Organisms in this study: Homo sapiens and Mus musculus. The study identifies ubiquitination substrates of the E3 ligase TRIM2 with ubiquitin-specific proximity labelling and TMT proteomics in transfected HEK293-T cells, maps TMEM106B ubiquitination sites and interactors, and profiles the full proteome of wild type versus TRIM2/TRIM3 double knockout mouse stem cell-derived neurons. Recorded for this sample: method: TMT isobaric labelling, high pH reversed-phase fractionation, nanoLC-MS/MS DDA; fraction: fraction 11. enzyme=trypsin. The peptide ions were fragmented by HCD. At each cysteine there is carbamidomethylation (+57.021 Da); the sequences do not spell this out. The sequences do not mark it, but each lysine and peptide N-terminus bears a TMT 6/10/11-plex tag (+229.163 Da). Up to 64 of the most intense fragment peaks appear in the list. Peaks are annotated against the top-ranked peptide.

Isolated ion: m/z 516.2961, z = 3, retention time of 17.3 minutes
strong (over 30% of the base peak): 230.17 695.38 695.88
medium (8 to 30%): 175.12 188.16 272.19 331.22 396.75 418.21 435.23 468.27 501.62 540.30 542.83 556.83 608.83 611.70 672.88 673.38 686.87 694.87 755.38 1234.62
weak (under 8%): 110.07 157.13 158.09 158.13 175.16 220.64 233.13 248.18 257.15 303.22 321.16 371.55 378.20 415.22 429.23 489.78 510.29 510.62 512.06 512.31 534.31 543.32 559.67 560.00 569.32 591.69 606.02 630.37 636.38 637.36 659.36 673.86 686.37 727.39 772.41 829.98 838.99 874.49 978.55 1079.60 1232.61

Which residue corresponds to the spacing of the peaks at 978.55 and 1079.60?
Peak-to-peak difference 101.05; matches threonine (T), residue mass 101.05.

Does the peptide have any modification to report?
No reportable modification.

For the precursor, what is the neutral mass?
Taking the proton mass 1.00728 off the m/z and then multiplying by 3 gives 1545.866 Da.

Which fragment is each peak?
H immonium: 110.07
y_1-NH3: 158.09
y_1: 175.12
tag ion: 230.17
a_1: 303.22
y_2-NH3: 321.16
b_1: 331.22
b_5++: 378.20
y_4++: 396.75
y_3-NH3: 418.21
y_3: 435.23
b_2: 468.27
y_6++: 489.78
precursor-H2O+++: 510.29
precursor-NH3+++: 510.62
y_7++: 540.30
b_6++: 556.83
b_3: 569.32
y_8++: 608.83
a_5: 727.39
b_5: 755.38
y_6: 978.55
y_7: 1079.60

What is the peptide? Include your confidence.
THTGEKPYR
Match confidence: 99%
Could also be: n/a

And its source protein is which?
Zinc finger protein 606 (ZNF606, Q8WXB4, Homo sapiens), residues 701 to 709; number of other genes with the same peptide: 32.

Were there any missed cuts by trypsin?
Count: 0.